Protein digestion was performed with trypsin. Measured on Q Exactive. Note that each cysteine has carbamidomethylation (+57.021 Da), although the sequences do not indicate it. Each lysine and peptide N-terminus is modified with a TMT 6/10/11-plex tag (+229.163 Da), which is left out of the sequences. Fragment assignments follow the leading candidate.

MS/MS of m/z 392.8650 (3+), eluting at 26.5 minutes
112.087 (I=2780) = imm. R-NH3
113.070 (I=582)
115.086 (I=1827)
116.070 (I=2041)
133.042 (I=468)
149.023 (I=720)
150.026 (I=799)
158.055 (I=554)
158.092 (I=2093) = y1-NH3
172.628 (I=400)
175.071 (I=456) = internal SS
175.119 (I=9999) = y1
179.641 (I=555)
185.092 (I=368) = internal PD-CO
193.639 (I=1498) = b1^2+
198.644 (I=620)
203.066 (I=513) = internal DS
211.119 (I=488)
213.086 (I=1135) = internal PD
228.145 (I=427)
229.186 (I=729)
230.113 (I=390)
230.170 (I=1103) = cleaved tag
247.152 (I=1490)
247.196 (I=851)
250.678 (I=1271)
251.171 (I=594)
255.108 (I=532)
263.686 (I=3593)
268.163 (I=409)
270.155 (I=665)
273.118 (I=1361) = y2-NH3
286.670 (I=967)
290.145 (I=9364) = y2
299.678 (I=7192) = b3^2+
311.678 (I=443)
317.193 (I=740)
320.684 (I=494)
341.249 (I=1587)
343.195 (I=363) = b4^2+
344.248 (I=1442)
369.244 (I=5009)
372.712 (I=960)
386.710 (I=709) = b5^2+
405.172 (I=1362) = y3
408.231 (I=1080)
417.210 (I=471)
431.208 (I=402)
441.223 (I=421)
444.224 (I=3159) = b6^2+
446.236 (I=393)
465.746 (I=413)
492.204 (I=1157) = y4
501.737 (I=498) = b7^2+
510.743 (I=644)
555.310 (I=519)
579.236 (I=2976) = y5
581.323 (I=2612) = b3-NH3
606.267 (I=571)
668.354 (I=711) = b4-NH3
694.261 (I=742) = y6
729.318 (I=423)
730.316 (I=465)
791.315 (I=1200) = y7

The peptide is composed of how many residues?
The peptide has 8 residues.

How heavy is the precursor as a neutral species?
Take the m/z, subtract 1.00728, multiply what remains by 3, and you get 1175.573 Da.

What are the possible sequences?
RPDSSDDR (99%)

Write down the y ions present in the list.
y1, y2, y3, y4, y5, y6 and y7.

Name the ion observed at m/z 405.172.
The peak at m/z 405.172 comes from y3, that is, the last 3 residues (DDR), charge 1+.